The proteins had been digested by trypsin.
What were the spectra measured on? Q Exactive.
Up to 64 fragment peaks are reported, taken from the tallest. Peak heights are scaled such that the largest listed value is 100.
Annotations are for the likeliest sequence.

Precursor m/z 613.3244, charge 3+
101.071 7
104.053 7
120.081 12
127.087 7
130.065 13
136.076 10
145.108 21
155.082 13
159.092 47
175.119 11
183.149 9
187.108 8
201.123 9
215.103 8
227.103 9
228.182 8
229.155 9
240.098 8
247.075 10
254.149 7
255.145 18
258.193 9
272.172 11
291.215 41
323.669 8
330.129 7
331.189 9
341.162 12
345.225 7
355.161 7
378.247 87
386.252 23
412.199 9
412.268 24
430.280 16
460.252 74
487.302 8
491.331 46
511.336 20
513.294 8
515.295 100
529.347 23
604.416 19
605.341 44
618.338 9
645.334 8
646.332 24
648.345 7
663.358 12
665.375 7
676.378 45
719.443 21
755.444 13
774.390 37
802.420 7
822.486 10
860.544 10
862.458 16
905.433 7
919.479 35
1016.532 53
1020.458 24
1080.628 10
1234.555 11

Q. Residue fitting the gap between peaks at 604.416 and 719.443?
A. The residue mass of aspartate (D) is 115.027, which matches the gap of 115.027.

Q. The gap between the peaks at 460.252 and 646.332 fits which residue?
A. The match is tryptophan (W): gap 186.080, residue mass 186.079.

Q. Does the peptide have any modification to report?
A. Yes; an iTRAQ 4-plex tag on the N-terminus and an iTRAQ 4-plex tag on K13.

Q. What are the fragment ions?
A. y1 = 291.215, y2 = 378.247, y3 = 491.331, y4 = 604.416, y5 = 719.443, b2 = 345.225, b3 = 460.252, b4 = 646.332, b5 = 774.390, b6 = 905.433, b7 = 1020.458, b9 = 1234.555, a4 = 618.338, precursor++ = 919.479, int. DVD = 330.129, immonium Q = 101.071, immonium M = 104.053, immonium W = 159.092, tag ion = 145.108

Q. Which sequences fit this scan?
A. (+144.10)-SLDWQMDVDLLSK(+144.10) (prob. 99%)

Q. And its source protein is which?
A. 26S proteasome non-ATPase regulatory subunit 6 (Psmd6, Q99JI4), residues 60 to 72.

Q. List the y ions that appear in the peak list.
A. y1, y2, y3, y4 and y5.

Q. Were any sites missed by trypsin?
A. Zero missed sites.